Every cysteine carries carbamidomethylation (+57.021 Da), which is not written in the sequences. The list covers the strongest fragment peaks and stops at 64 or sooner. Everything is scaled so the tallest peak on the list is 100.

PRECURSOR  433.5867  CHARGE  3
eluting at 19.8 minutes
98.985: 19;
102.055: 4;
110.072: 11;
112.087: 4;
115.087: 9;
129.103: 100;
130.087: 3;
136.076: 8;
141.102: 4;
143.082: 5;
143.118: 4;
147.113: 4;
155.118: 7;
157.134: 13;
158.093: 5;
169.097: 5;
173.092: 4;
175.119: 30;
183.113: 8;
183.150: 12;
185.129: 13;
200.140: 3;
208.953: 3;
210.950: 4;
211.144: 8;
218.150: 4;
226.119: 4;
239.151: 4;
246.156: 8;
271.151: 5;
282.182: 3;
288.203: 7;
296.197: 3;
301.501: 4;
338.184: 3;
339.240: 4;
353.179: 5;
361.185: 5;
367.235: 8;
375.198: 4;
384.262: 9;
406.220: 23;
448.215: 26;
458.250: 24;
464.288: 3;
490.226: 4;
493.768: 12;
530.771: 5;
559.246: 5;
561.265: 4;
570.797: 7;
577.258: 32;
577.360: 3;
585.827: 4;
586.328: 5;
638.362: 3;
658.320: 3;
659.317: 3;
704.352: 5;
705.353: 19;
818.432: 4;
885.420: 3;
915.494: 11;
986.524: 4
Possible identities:
* KAIAPLKESGER [very strong, 99%]
Precursor mass error: +2.2 ppm
Explained intensity: 41%
Cleavages seen: 10 of 11
Measured neutral mass: 1297.738 Da
Annotated peaks: 577.258 -> y5, 175.119 -> y1, 448.215 -> y4, 458.250 -> y8^2, 705.353 -> y6, 493.768 -> y9^2, 915.494 -> y8, 384.262 -> b4, 367.235 -> b4-NH3, 183.113 -> b2-NH3, 559.246 -> y5-H2O, 361.185 -> y3, 158.093 -> y1-NH3, 586.328 -> y11^2+i, 353.179 -> y6^2, 818.432 -> y7, 102.055 -> imm E, 585.827 -> y11^2, 339.240 -> internal PLK, 986.524 -> y9, 112.087 -> imm R-NH3, 296.197 -> b3-NH3, 282.182 -> internal IAP, 464.288 -> b5-NH3, 200.140 -> b2

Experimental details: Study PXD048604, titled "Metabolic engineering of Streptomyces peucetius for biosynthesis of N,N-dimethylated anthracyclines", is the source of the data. organism=Streptomyces peucetius subsp. caesius. enzyme=trypsin. MS2 spectra: HCD, acquired on Q Exactive HF.